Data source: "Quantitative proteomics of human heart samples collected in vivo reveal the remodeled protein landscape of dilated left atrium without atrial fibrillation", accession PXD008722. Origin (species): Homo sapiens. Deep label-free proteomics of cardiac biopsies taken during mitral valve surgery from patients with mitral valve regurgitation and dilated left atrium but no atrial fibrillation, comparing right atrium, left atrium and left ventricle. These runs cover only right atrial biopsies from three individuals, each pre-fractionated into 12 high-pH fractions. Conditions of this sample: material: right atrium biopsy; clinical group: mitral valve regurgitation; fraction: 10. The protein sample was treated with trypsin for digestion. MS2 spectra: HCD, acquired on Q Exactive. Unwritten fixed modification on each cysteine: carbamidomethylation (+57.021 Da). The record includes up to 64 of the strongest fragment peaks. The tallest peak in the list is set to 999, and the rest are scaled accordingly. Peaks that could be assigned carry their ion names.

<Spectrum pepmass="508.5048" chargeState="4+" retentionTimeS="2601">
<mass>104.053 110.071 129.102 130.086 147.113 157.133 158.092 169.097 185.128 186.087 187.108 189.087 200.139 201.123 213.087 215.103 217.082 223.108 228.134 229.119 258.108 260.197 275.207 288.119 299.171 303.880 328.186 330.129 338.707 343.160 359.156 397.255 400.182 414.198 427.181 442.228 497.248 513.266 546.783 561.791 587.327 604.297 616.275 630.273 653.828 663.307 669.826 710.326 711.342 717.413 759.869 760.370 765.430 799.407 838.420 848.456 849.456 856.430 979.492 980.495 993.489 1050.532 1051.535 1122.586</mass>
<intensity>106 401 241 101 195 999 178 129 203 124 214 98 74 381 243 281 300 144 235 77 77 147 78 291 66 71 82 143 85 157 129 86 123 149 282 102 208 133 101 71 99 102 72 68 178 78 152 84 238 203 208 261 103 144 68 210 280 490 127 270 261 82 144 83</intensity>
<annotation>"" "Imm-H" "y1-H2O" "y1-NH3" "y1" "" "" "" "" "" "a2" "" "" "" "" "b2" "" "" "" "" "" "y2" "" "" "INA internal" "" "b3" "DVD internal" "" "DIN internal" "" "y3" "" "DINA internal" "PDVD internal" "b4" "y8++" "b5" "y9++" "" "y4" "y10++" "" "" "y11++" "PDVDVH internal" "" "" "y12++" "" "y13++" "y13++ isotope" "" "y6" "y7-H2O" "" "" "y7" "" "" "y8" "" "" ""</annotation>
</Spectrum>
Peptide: VDINAPDVDVHGPDW(kyn)HLK
P(correct): 90%
Modified residues: oxidation to kynurenine on W15 | Formula: C90H135N25O29 | Monoisotopic mass: 2029.9858 Da | Error: +2.1 ppm | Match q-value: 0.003 | Source protein: Neuroblast differentiation-associated protein AHNAK (AHNAK, Q09666) | Protein's organism: Homo sapiens | Residues whose order the peaks leave open: V1-D2, P13-D14